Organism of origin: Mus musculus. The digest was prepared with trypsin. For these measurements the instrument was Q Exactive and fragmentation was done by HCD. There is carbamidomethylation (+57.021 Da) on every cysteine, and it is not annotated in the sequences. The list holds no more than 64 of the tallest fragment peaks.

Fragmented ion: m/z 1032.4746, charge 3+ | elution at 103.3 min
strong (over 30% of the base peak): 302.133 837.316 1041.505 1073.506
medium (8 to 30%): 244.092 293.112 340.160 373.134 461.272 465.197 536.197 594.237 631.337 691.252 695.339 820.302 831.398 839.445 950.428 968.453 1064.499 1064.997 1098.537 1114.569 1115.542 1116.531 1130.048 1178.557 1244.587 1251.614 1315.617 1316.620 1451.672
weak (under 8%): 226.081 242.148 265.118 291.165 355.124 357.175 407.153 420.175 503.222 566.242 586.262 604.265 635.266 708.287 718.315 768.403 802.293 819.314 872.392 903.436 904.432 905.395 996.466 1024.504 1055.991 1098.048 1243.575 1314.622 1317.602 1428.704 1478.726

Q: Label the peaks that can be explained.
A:
291.165 → y3 +GSK
461.272 → y5 +GL
695.339 → y7 +SM[Oxidation]
903.436 → y9 +AH
1178.557 → y11 +FQ
1315.617 → y12 +H
1428.704 → y13 +L
996.466 → y18++
1073.506 → y20++ +PG
1130.048 → y21++ +I
1251.614 → y23++ +NE
302.133 → b3 +SDV
465.197 → b4 +Y
594.237 → b5 +E
708.287 → b6 +N
837.316 → b7 +E
950.428 → b8 +I
631.337 → y7-CH4SO
768.403 → y8-CH4SO
1114.569 → y11-CH4SO
1041.505 → y20-CH4SO++
1064.499 → y20-H2O++
1064.997 → y20-NH3++
1098.048 → y21-CH4SO++
691.252 → b6-NH3
819.314 → b7-H2O
820.302 → b7-NH3
566.242 → a5
226.081 → internal EN-H2O
244.092 → internal EN
265.118 → internal YT
293.112 → internal YE
340.160 → internal PGGQ
355.124 → internal ENE-H2O
357.175 → internal NEI
373.134 → internal ENE
407.153 → internal YEN
503.222 → internal PGGQY
536.197 → internal YENE
904.432 → y9 13C
1316.620 → y12 13C

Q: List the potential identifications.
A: SDVYENEIPGGQYTNLHFQAHSM[Oxidation]GLGSK, 0.99